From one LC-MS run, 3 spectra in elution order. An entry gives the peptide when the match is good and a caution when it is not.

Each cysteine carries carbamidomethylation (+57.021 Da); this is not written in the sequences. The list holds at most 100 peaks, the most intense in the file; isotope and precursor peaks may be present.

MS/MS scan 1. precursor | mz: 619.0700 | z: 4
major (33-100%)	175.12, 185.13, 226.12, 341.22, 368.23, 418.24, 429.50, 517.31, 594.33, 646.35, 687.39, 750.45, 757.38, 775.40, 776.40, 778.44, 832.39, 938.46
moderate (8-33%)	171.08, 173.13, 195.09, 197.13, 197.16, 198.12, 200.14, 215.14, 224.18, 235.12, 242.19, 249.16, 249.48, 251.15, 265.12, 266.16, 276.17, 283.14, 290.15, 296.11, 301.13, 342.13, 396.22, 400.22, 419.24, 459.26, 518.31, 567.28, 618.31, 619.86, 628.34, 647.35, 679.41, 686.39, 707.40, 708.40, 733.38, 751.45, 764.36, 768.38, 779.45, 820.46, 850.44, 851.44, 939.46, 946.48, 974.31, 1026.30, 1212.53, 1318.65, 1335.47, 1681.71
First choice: [Acetyl]-KLTGIKHELQANCYEEVKDR (confidence 99%)
Modified residues: acetylation on the N-terminus; Mass error: +3.1 ppm
Marked peaks: 646.35 y(5) | 175.12 y(1) | 775.40 y(6) | 517.31 y(4) | 418.24 y(3) | 938.46 y(7) | 757.38 y(6)-H2O | 776.40 y(6) M+1 | 1212.53 y(9) | 939.46 y(7) M+1 | 628.34 y(5)-H2O | 768.38 y(19)+++ | 459.26 b(12)+++ | 290.15 y(2) | 419.24 y(3) M+1 | 518.31 y(4) M+1

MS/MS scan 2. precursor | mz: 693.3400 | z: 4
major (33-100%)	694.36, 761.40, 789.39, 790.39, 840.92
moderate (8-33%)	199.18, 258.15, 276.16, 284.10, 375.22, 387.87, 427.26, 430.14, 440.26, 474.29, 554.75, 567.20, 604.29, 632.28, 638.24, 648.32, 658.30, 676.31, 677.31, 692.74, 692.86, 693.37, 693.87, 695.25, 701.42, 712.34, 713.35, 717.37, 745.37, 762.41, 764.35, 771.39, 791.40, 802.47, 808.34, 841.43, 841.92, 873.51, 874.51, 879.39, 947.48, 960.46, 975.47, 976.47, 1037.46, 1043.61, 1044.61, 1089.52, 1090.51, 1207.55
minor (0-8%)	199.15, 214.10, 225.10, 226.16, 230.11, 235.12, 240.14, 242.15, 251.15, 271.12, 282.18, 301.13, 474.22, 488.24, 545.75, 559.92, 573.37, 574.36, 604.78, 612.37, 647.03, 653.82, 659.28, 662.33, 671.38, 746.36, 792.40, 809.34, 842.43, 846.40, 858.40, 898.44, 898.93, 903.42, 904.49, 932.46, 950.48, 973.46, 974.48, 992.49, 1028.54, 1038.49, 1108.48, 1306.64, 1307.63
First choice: MRGETTLWN[Deamidated]PGCDHAGIATQVVVEK (confidence 90%) or MRGETTLWNPGCDHAGIATQVVVEK as its M+1 isotope (confidence 10%)
Modified residues: deamidation on N9; Mass error: +3.4 ppm
Marked peaks for the leading candidate: 789.39 b(7) | 761.40 a(7) | 840.92 y(16)++ | 790.39 b(7) M+1 | 676.31 b(6) | 258.15 y(2)-H2O | 841.43 y(16)++ M+1 | 375.22 y(3) | 474.29 y(4) | 975.47 b(8) | 762.41 a(7) M+1 | 427.26 internal VVVE | 791.40 b(7) M+2 | 276.16 y(2) | 658.30 b(6)-H2O | 873.51 y(8) | 1043.61 y(10) | 1090.51 b(9) | 638.24 internal PGCDHA | 430.14 internal N[Deamidated]PGC | 976.47 b(8) M+1 | 947.48 a(8) | 567.20 internal PGCDH | 677.31 b(6) M+1 | 1089.52 y(20)-H2O++ | 648.32 a(6) | 771.39 b(7)-H2O | 701.42 y(6) | 1044.61 y(10) M+1 | 802.47 y(7) | 573.37 y(5) | 199.15 internal VV | 488.24 b(8)++ | 242.15 internal AGI | 792.40 b(7) M+3 | 545.75 b(9)++ | 898.44 y(17)++ | 474.22 b(4) | 659.28 b(6)-NH3 | 271.12 b(2)-NH3 | 230.11 internal TQ

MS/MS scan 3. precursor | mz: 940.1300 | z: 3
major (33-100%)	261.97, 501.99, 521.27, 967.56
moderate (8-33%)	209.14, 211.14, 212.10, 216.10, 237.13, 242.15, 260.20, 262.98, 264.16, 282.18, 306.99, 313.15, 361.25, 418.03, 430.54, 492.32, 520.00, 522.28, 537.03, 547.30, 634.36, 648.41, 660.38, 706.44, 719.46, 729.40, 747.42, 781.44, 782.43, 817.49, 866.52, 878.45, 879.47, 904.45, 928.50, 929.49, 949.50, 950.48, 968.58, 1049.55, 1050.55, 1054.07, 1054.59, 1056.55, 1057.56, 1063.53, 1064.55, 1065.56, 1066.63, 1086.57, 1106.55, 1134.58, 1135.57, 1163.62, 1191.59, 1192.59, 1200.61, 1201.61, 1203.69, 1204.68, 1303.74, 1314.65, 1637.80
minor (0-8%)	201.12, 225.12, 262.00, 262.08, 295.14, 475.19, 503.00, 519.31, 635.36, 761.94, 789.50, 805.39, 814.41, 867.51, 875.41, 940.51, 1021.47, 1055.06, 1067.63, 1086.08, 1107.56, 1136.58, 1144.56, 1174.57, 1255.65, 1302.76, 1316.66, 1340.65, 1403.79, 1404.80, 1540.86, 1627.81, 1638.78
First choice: HVGPGVLSMANAGPNTNGSQFFICTIK as its M+1 isotope (confidence 45%) or HVGPGVLSMANAGPN[Deamidated]TNGSQFFICTIK (confidence 40%)
Marked peaks for the leading candidate: 521.27 y(4) | 1191.59 b(13) | 237.13 b(2) | 209.14 a(2) | 634.36 y(5) | 547.30 b(6) | 928.50 y(7) | 1192.59 b(13) M+1 | 949.50 b(10) | 1200.61 y(10) | 1134.58 b(12) | 660.38 b(7) | 1063.53 b(11) | 747.42 b(8) | 781.44 y(6) | 1314.65 y(11) | 1201.61 y(10) M+1 | 212.10 internal GPG | 929.49 y(7) M+1 | 361.25 y(3) | 729.40 b(8)-H2O | 522.28 y(4) M+1 | 1135.57 b(12) M+1 | 1057.56 y(8) M+1 | 1056.55 y(8) | 878.45 b(9) | 260.20 y(2) | 313.15 internal PNT | 635.36 y(5) M+1 | 1340.65 y(26)++ | 1136.58 b(12) M+2 | 295.14 internal PNT-H2O | 1174.57 b(13)-NH3 | 805.39 y(14)-NH3++

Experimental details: The sample material stems from Homo sapiens. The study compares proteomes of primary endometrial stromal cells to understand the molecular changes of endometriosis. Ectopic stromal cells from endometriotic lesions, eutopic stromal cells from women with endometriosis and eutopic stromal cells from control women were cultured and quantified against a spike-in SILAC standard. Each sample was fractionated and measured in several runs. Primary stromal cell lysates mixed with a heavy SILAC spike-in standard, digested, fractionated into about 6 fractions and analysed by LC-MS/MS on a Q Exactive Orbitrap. Experimental condition: material: eutopic endometrial stromal cells; method: SILAC spike-in standard, Q Exactive LC-MS/MS. The protein sample was treated with trypsin for digestion. Spectra were acquired by HCD fragmentation.